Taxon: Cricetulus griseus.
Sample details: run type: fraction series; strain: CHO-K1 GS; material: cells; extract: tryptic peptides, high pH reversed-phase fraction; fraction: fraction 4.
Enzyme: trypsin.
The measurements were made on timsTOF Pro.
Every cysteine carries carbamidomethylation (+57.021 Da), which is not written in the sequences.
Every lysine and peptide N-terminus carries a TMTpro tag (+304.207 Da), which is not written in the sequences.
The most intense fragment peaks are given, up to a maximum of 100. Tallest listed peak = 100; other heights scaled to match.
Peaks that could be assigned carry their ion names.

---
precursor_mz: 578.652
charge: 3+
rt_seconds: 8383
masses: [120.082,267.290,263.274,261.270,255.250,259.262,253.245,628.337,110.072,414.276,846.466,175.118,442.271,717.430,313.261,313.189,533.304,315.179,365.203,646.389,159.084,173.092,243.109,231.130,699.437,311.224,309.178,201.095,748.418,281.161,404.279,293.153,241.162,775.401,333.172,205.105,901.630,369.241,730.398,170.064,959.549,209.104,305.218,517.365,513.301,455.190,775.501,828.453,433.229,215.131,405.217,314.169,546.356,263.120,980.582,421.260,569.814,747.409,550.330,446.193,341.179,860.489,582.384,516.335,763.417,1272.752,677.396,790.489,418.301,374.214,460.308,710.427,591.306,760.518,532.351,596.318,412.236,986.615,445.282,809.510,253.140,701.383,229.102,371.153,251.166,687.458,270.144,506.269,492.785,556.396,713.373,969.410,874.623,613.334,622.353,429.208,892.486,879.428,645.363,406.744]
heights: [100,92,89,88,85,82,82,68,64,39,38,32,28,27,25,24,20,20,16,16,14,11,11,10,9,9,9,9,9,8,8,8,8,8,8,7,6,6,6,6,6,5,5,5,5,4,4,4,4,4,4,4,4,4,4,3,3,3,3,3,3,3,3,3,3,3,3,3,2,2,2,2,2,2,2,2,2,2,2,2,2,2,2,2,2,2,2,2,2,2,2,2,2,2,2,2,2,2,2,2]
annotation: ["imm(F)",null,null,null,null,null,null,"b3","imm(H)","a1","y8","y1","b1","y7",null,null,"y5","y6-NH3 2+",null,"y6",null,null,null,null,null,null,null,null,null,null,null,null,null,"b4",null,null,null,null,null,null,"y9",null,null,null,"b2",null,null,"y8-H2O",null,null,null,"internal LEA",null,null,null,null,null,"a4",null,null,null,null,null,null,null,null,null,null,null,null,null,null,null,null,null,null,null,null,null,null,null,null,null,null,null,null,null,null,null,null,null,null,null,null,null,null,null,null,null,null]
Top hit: HADFLEAISSALR 0.99
Modifications: only the fixed ones
Calculated mass: 1732.9433 Da
Share of listed intensity explained: 35%
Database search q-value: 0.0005
Species: Cricetulus griseus
Order not shown by the fragments: S9-L12